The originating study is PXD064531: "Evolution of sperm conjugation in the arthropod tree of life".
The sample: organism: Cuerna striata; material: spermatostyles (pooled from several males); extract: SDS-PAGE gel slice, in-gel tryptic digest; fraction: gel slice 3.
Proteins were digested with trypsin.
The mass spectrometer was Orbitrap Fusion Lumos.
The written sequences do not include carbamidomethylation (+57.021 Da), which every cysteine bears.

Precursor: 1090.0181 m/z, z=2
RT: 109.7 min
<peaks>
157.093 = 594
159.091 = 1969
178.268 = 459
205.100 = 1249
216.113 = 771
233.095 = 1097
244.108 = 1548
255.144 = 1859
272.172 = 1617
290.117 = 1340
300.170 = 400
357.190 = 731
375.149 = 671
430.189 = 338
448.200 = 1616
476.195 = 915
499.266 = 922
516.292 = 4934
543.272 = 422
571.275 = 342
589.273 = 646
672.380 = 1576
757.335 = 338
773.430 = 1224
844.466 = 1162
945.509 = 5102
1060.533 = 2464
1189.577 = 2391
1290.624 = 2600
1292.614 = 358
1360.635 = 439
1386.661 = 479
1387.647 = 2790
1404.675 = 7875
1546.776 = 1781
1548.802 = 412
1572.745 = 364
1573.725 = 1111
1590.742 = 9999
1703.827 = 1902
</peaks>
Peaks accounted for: 272.172 -> y2 | 516.292 -> y4 | 672.380 -> y6 | 773.430 -> y7 | 844.466 -> y8 | 945.509 -> y9 | 1060.533 -> y10 | 1189.577 -> y11 | 1290.624 -> y12 | 1404.675 -> y13 | 1590.742 -> y14 | 1703.827 -> y15 | 233.095 -> b2 | 290.117 -> b3 | 476.195 -> b4 | 589.273 -> b5 | 255.144 -> y2-NH3 | 499.266 -> y4-NH3 | 1386.661 -> y13-H2O | 1387.647 -> y13-NH3 | 1572.745 -> y14-H2O | 1573.725 -> y14-NH3 | 571.275 -> b5-H2O | 757.335 -> b6-H2O | 205.100 -> a2 | 448.200 -> a4 | 216.113 -> int(GW-CO) | 244.108 -> int(GW) | 300.170 -> int(WL) | 357.190 -> int(GWL) | 375.149 -> int(MGW) | 543.272 -> int(GWLW) | 159.091 -> immonium W
Proposed peptide: TMGWLWNTEDTATGVPFPR
Probability correct: 99%
Modifications: none | Molecular formula: C99H143N25O29S | Calculated monoisotopic mass: 2178.0204 Da | Precursor error: +0.6 ppm | Explained intensity: 94% | Backbone bonds with an ion: 14 of 18 | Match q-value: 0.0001 | From protein: DUF4776 domain-containing protein (g.10881, A0A1B6GNJ3) | Neutral mass: 2178.022 Da